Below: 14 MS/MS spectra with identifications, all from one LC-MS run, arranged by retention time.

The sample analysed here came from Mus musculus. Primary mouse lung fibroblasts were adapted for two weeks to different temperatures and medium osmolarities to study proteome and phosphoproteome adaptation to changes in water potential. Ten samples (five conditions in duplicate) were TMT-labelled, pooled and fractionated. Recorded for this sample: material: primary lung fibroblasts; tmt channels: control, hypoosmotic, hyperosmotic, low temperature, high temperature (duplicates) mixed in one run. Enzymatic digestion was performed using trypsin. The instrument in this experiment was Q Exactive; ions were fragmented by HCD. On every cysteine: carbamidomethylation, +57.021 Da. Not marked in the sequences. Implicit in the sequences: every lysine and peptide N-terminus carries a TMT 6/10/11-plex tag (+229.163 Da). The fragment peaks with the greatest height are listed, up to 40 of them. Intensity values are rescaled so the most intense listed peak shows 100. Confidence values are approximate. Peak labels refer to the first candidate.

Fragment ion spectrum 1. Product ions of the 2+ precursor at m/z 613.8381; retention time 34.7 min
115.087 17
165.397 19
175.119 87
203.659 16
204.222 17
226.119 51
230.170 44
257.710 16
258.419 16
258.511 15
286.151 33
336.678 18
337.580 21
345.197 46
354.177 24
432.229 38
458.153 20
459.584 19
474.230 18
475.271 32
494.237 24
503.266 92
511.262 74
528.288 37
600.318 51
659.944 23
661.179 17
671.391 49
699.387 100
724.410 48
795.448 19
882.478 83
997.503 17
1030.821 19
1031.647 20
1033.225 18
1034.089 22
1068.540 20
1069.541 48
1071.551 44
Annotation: 175.119 y1, 528.288 y4, 724.410 y6, 795.448 y7, 882.478 y8, 345.197 b1, 432.229 b2, 503.266 b3, 600.318 b4, 699.387 b5, 286.151 y2-NH3, 511.262 y4-NH3, 475.271 a3, 671.391 a5, 226.119 int. PQ, 354.177 int. PQQ, 230.170 whole tag
Interpretation: DSAPVPQQR, 99%
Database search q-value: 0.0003

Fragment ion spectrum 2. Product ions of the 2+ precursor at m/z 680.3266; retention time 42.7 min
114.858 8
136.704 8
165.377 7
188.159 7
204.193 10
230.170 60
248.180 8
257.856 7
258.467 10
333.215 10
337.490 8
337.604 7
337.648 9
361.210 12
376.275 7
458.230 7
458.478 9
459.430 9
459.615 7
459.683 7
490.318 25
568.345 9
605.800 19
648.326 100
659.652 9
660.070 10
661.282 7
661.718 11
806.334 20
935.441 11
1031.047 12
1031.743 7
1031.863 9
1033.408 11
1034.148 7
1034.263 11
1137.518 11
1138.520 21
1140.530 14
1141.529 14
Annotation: 376.275 y1, 490.318 y2, 361.210 b1, 935.441 y6-CH4SO, 806.334 b5-CH4SO, 333.215 a1, 648.326 p-CH4SO^2+, 230.170 whole tag
Interpretation: MSCM[+15.9949]DNK, 90%
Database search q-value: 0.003

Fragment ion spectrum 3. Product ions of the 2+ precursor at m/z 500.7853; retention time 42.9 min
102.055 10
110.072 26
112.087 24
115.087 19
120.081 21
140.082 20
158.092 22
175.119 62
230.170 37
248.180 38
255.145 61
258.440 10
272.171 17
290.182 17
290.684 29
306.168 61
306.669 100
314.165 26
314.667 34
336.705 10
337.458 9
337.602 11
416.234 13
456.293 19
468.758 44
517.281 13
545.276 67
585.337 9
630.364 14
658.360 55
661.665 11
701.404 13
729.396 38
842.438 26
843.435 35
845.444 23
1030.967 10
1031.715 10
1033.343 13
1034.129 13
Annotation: 175.119 y1, 272.171 y2, 456.293 y4, 585.337 y5, 416.234 b2, 545.276 b3, 658.360 b4, 729.396 b5, 158.092 y1-NH3, 255.145 y2-NH3, 517.281 a3, 630.364 a4, 701.404 a5, 102.055 immonium E, 112.087 immonium R-NH3, 230.170 whole tag
Interpretation: GEELAPR, 98%
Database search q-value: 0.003

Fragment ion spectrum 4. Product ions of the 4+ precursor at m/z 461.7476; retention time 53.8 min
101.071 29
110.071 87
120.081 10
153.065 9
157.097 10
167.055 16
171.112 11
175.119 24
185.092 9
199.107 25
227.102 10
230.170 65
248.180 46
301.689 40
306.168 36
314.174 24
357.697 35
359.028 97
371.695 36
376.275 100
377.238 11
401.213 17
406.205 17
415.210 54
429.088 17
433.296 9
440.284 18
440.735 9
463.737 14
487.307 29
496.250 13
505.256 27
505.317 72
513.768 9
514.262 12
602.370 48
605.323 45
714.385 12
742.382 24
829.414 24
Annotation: 376.275 y1, 505.317 y2, 602.370 y3, 301.689 y3^2+, 377.238 b1, 605.323 b4, 742.382 b5, 371.695 b5^2+, 829.414 b6, 415.210 b6^2+, 463.737 b7^2+, 514.262 b8^2+, 487.307 y2-H2O, 406.205 b6-H2O^2+, 505.256 b8-H2O^2+, 714.385 a5, 157.097 int. SP-CO, 171.112 int. PT-CO, 185.092 int. SP, 199.107 int. PT, 227.102 int. PE, 101.071 immonium Q, 110.071 immonium H, 120.081 immonium F, 230.170 whole tag
Interpretation: FNGGHSPTQSPEK, 99%
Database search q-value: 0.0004

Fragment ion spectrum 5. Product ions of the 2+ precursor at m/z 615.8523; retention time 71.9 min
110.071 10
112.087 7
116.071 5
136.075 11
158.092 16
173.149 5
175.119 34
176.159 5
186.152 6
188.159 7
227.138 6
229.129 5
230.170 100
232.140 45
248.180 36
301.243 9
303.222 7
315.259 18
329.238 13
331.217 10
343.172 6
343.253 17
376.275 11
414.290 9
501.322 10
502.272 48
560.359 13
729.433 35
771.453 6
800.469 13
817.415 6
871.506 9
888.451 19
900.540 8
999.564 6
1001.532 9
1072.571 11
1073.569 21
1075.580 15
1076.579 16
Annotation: 175.119 y1, 502.272 y5, 817.415 y8, 888.451 y9, 343.253 b1, 414.290 b2, 501.322 b3, 729.433 b5, 800.469 b6, 871.506 b7, 158.092 y1-NH3, 229.129 y2-NH3, 343.172 y3-NH3, 315.259 a1, 112.087 immonium R-NH3, 230.170 whole tag
Interpretation: IASLDAANAR, 99%
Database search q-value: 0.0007

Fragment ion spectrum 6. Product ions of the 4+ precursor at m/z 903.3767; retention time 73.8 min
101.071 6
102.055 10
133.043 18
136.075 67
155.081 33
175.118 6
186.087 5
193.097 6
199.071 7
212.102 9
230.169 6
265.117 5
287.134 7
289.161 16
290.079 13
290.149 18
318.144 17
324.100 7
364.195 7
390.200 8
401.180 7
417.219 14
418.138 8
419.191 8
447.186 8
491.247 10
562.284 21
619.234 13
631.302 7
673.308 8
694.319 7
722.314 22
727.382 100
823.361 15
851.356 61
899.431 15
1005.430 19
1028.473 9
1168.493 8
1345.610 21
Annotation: 175.118 y1, 289.161 y3, 417.219 y4, 727.382 y7, 364.195 y7^2+, 899.431 y9, 1028.473 y10, 1345.610 y13, 673.308 y13^2+, 390.200 b1, 491.247 b2, 562.284 b3, 722.314 b4, 851.356 b5, 1005.430 b7, 1168.493 b8, 694.319 a4, 823.361 a5, 155.081 int. PG, 186.087 int. GQ, 212.102 int. PN, 265.117 int. YT, 287.134 int. TGQ, 290.079 int. CE, 318.144 int. PGY, 324.100 int. YC, 418.138 int. CEQ, 419.191 int. PGYT, 447.186 int. EPGY, 619.234 int. PGYEGD, 101.071 immonium Q, 102.055 immonium E, 133.043 immonium C(cam), 136.075 immonium Y, 230.169 whole tag
Interpretation: CTACEPGYTGQYCEQCAPGYEGDPNVQGGR, 90%
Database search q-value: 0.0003

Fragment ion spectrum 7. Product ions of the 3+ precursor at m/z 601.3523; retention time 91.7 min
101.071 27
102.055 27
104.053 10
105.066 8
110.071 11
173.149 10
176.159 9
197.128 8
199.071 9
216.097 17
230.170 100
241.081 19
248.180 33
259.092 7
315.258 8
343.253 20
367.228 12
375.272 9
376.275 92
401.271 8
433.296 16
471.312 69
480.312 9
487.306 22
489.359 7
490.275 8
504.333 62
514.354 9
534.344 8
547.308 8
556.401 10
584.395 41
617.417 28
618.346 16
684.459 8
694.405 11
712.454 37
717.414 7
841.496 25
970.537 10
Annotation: 376.275 y1, 504.333 y2, 617.417 y3, 343.253 b1, 471.312 b2, 584.395 b3, 712.454 b4, 841.496 b5, 970.537 b6, 487.306 y2-NH3, 315.258 a1, 556.401 a3, 684.459 a4, 216.097 int. SQ, 241.081 int. EE-H2O, 259.092 int. EE, 101.071 immonium Q, 102.055 immonium E, 230.170 whole tag
Interpretation: LQLQEESQLQK, 99%
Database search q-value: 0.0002
Likely interfering peptide: SMVAVMDSDTTGK, 3+, precursor 600.65. Ions: 433.296 y2, 534.344 y3, 547.308 b3, 618.346 b4, 717.414 b5

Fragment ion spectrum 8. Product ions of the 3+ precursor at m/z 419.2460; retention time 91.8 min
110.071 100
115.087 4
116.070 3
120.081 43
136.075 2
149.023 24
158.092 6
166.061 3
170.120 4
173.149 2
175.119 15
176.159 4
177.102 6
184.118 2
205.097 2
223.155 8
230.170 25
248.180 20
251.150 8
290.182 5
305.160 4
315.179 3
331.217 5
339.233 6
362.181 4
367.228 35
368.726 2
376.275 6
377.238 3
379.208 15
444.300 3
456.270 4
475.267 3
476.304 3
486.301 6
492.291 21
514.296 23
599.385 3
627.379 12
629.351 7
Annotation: 175.119 y1, 379.208 y3, 492.291 y4, 629.351 y5, 315.179 y5^2+, 367.228 b1, 184.118 b1^2+, 514.296 b2, 627.379 b3, 158.092 y1-NH3, 305.160 y2-NH3, 362.181 y3-NH3, 475.267 y4-NH3, 339.233 a1, 486.301 a2, 599.385 a3, 177.102 int. GF-CO, 205.097 int. GF, 223.155 int. LH-CO, 251.150 int. LH, 110.071 immonium H, 120.081 immonium F, 230.170 whole tag
Interpretation: HFLHLGFR, 99%
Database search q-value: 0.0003

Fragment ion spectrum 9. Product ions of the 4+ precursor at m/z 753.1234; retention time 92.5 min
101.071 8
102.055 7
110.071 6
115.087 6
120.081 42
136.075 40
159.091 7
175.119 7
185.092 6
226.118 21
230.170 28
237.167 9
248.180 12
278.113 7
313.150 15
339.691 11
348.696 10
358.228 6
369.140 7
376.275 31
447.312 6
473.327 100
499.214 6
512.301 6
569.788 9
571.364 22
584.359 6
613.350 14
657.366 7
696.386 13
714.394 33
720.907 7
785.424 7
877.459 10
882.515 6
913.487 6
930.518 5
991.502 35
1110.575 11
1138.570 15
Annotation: 376.275 y1, 473.327 y2, 237.167 y2^2+, 930.518 y6, 358.228 b2, 512.301 b4, 613.350 b5, 714.394 b6, 877.459 b7, 991.502 b8, 1138.570 b9, 584.359 y3-NH3, 913.487 y6-NH3, 696.386 b6-H2O, 1110.575 a9, 185.092 int. SP, 226.118 int. PQ, 278.113 int. YN, 313.150 int. PQS, 499.214 int. PSANE, 101.071 immonium Q, 102.055 immonium E, 120.081 immonium F, 136.075 immonium Y, 230.170 whole tag
Interpretation: AGPGTTYNFPQSPSANEMTNNQPK, 90%
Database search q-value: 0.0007

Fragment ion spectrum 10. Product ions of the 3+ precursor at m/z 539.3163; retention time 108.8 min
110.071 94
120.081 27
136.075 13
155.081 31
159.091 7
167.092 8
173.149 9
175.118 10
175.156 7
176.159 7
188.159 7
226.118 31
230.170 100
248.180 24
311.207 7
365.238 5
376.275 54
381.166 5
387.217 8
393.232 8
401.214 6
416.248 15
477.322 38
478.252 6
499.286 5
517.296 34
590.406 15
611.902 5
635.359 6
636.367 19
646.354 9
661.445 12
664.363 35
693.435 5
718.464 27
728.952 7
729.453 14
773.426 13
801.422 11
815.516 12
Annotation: 376.275 y1, 477.322 y2, 590.406 y3, 661.445 y4, 718.464 y5, 815.516 y6, 416.248 b1, 517.296 b2, 664.363 b3, 801.422 b4, 401.214 b4^2+, 478.252 b6^2+, 499.286 b2-H2O, 646.354 b3-H2O, 636.367 a3, 773.426 a4, 155.081 int. PG, 226.118 int. PGA, 110.071 immonium H, 120.081 immonium F, 159.091 immonium W, 230.170 whole tag
Interpretation: WTFHPGALTK, 99%
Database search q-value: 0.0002

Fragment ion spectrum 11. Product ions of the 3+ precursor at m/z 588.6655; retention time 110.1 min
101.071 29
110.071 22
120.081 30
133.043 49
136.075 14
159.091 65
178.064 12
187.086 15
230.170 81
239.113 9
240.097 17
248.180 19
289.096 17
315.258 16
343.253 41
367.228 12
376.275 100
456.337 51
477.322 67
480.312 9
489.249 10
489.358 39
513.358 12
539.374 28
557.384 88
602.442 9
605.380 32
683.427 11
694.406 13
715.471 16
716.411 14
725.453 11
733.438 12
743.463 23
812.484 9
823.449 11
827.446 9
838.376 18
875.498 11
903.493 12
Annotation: 376.275 y1, 477.322 y2, 605.380 y3, 733.438 y4, 343.253 b1, 456.337 b2, 557.384 b3, 743.463 b4, 903.493 b5, 716.411 y4-NH3, 539.374 b3-H2O, 725.453 b4-H2O, 315.258 a1, 715.471 a4, 875.498 a5, 289.096 int. CQ, 101.071 immonium Q, 133.043 immonium C(cam), 159.091 immonium W, 230.170 whole tag
Interpretation: LLTWCQQQTK, 99%
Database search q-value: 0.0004

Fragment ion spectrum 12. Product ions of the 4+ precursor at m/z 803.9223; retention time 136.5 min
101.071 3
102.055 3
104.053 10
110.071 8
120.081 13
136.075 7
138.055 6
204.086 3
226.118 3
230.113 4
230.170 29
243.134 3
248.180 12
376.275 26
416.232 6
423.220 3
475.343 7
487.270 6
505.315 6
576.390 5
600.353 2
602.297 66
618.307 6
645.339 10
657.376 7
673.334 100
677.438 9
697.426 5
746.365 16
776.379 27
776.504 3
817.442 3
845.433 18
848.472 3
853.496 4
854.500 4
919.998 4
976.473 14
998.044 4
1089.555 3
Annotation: 376.275 y1, 475.343 y2, 576.390 y3, 677.438 y4, 776.504 y5, 697.426 y8^2+, 919.998 y12^2+, 998.044 y14^2+, 618.307 b3, 746.365 b4, 845.433 b5, 976.473 b6, 1089.555 b7, 817.442 a5, 101.071 immonium Q, 102.055 immonium E, 104.053 immonium M, 230.170 whole tag
Interpretation: WSDQVMLEGVNSEDKEMVTTVK, 99%
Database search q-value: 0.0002

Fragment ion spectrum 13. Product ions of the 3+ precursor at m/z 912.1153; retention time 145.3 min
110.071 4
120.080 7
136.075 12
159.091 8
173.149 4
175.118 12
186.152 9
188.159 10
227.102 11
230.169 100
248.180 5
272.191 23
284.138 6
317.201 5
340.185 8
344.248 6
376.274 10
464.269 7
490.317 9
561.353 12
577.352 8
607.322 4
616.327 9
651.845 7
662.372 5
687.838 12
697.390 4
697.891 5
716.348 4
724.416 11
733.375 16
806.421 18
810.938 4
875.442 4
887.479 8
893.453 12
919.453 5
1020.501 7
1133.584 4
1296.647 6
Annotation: 175.118 y1, 733.375 y5, 919.453 y6, 1020.501 y7, 1133.584 y8, 1296.647 y9, 317.201 b1, 464.269 b2, 577.352 b3, 806.421 b6, 893.453 b7, 716.348 y5-NH3, 875.442 b7-H2O, 120.080 immonium F, 136.075 immonium Y, 159.091 immonium W, 230.169 whole tag
Interpretation: SFLGGDSPSM[+15.9949]VDYLTWPWFQR, 90%
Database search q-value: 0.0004

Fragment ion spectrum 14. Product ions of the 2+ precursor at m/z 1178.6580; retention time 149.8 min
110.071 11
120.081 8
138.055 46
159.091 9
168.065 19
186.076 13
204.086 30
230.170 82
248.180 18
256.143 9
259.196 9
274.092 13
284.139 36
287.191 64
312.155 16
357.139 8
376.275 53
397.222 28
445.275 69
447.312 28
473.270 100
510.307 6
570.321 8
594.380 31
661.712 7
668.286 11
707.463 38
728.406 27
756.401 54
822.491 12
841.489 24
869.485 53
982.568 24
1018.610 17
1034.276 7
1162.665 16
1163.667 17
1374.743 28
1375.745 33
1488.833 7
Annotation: 376.275 y1, 447.312 y2, 594.380 y3, 707.463 y4, 822.491 y5, 1018.610 y7, 1162.665 y9, 1374.743 y11, 287.191 b1, 473.270 b2, 570.321 b3, 756.401 b4, 869.485 b5, 982.568 b6, 259.196 a1, 445.275 a2, 728.406 a4, 841.489 a5, 256.143 int. WP-CO, 284.139 int. WP, 312.155 int. PVD, 357.139 int. PDGS, 397.222 int. PWL, 510.307 int. PWLL, 120.081 immonium F, 159.091 immonium W, 230.170 whole tag, 1163.667 y9 isotope, 1375.745 y11 isotope
Interpretation: GWPWLLPDGSPVDIFAK, 99%
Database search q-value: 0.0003